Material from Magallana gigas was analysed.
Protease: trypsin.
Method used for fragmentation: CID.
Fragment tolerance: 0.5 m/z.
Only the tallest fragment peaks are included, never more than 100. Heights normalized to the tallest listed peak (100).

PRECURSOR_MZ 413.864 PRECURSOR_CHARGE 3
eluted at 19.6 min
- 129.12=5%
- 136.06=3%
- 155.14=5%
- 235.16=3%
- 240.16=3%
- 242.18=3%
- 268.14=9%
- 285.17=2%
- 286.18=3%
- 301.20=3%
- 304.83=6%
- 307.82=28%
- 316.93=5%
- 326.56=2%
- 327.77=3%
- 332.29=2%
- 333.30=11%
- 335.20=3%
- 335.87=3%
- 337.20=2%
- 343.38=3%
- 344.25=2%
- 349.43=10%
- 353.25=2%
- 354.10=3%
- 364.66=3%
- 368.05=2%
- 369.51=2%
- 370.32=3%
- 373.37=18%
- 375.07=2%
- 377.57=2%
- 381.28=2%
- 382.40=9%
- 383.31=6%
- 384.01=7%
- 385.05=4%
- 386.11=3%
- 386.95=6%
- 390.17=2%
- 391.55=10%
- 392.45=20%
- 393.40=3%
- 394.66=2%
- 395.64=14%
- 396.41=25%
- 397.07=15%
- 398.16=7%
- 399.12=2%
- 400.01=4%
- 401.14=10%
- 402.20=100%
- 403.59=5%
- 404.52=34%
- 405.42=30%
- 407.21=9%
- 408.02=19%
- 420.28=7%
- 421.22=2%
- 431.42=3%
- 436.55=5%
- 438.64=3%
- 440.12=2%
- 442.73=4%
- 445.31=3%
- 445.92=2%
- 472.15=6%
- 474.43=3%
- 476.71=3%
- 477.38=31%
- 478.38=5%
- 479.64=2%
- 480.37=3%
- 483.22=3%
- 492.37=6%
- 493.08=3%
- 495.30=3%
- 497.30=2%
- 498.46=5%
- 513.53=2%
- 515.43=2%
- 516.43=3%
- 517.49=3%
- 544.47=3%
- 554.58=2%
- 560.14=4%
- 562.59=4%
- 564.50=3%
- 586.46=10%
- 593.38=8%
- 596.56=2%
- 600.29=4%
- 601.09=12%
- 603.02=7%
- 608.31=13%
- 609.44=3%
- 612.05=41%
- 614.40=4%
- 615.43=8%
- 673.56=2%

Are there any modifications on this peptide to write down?
Nope.

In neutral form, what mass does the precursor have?
Neutral mass: 1238.570 Da; formula: (m/z − 1.00728) × 3.

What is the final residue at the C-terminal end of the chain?
R, arginine.

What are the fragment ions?
333.30 is y3 +GTR; 477.38 is y5 +GS; 608.31 is y6 +M; 382.40 is b6^2+; 307.82 is b5-H2O^2+; 373.37 is b6-H2O^2+; 392.45 is a3; 408.02 is parent-H2O^3+; 478.38 is y5 isotope; 609.44 is y6 isotope

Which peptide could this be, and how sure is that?
QKYPDMGSGTR
Probability: 85%